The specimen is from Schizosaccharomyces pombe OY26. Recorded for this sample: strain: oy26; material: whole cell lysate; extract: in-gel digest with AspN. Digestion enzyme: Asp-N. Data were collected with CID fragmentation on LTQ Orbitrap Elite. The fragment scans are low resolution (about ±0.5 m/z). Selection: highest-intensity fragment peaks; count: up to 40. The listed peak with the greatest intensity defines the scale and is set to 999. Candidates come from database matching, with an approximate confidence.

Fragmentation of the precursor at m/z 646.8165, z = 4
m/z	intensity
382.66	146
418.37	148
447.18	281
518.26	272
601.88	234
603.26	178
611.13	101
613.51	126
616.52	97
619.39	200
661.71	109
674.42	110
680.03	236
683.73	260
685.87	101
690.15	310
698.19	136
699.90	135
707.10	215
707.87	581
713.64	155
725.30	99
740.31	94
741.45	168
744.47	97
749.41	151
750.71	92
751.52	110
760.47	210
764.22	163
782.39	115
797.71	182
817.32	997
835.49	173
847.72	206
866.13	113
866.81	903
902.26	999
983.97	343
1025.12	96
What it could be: not identified
Measured neutral mass: 2583.237 Da